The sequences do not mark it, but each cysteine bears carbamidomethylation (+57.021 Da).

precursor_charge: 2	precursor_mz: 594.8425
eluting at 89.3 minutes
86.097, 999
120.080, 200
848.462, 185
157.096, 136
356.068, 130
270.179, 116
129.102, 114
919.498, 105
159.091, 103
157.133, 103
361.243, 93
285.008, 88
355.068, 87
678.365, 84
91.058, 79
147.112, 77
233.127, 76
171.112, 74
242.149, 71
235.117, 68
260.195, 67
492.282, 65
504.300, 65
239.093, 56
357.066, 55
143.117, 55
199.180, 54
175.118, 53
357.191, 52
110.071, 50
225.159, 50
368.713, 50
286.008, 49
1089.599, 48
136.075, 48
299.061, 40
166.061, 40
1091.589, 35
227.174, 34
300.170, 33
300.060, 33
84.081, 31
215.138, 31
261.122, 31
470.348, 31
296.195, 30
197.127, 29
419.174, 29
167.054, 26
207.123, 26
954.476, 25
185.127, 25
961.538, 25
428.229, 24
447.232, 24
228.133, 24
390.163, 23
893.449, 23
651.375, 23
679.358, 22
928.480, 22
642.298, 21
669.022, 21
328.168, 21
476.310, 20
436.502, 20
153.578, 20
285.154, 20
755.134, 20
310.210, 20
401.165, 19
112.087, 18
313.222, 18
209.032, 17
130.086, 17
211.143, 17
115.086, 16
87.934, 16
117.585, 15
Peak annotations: 84.081 imm. K-NH3 | 86.097 imm. L/I | 129.102 a(2) | 130.086 y(1)-NH3 | 143.117 GL-CO internal | 147.112 y(1) | 157.096 b(2) | 157.133 LA-CO internal | 159.091 imm. W | 171.112 GL internal | 185.127 LA internal | 197.127 TL-H2O internal | 215.138 TL internal | 242.149 GLA internal | 260.195 y(2) | 270.179 b(3) | 300.170 LW internal | 357.191 GLW internal | 361.243 y(3) | 419.174 WMT internal | 428.229 AGLW internal | 492.282 y(4) | 678.365 y(5) | 848.462 y(7) | 919.498 y(8) | 1089.599 y(10)
Plausible peptides: {"VGLAGLWMTLK": "99%"}
Theoretical neutral mass: 1187.6737 Da | Protein's organism: Nitrospira moscoviensis | Stretches of unproven order: G5-L6

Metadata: Taxonomy: Nitrospira moscoviensis. The sample: run type: fraction series; strain: M-1; genome: NZ_CP011801.1; material: cells; medium: NOB mineral salts medium with nitrite; setting: membrane bioreactor, steady state; extract: soluble protein fraction, high pH reversed-phase fractionated; fraction: high pH fraction 8. Protein cleavage by trypsin. The data come from Q Exactive.